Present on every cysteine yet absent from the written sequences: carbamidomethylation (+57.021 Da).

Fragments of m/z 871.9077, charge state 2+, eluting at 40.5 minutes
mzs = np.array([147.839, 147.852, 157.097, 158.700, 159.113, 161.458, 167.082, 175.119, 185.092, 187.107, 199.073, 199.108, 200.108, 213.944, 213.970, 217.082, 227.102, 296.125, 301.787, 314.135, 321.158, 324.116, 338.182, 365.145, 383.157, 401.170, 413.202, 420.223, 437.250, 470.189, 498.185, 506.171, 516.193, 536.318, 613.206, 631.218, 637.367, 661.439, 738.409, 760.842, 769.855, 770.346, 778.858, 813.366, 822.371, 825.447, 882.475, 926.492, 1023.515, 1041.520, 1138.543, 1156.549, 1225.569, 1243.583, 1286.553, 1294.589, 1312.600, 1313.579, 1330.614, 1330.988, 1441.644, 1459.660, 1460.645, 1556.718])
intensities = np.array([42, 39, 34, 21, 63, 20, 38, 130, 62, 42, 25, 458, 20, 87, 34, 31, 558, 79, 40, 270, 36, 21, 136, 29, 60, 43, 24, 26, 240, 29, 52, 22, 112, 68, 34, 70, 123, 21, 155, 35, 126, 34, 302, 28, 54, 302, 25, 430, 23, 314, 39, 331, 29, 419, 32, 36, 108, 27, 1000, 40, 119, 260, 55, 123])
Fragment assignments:
m/z 157.10: internal-SP-CO
m/z 159.11: a2
m/z 167.08: internal-SP-H2O
m/z 175.12: y1
m/z 185.09: internal-SP
m/z 187.11: b2
m/z 199.07: internal-ES-H2O
m/z 199.11: internal-PE-CO
m/z 217.08: internal-ES
m/z 227.10: internal-PE
m/z 296.13: internal-SPE-H2O
m/z 314.14: internal-SPE
m/z 321.16: y2-NH3
m/z 338.18: y2
m/z 401.17: internal-SPES
m/z 413.20: b4
m/z 420.22: y3-NH3
m/z 437.25: y3
m/z 516.19: internal-PESSD
m/z 536.32: y4
m/z 631.22: internal-PESSDD
m/z 637.37: y5
m/z 738.41: y6
m/z 769.86: y14-H2O^2
m/z 770.35: y14-NH3^2
m/z 778.86: y14^2
m/z 813.37: y15-H2O^2
m/z 822.37: y15^2
m/z 825.45: y7
m/z 926.49: y8
m/z 1023.52: y9-H2O
m/z 1041.52: y9
m/z 1138.54: y10-H2O
m/z 1156.55: y10
m/z 1225.57: y11-H2O
m/z 1243.58: y11
m/z 1312.60: y12-H2O
m/z 1313.58: y12-NH3
m/z 1330.61: y12
m/z 1441.64: y13-H2O
m/z 1459.66: y13
m/z 1556.72: y14
Best hit: VSPESSDDTSTTVVYR
Estimated probability: 99%
Modified residues: none | Molecular formula: C72H115N19O31 | Monoisotopic mass: 1741.8006 Da | Mass error: +0.1 ppm | Explained intensity: 90% | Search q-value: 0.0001 | Protein: Isoform 2 of Glutaminase kidney isoform, mitochondrial (Gls, D3Z7P3-2) | Organism: Mus musculus | Order not fixed by the main ion series: none

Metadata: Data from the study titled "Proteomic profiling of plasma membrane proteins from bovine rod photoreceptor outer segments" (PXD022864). Species listed for the study: Bos taurus and Mus musculus. Experimental condition: material: retina serial section; section number: 3. The protease used was trypsin. Mass spectrometer Q Exactive HF, fragmentation HCD.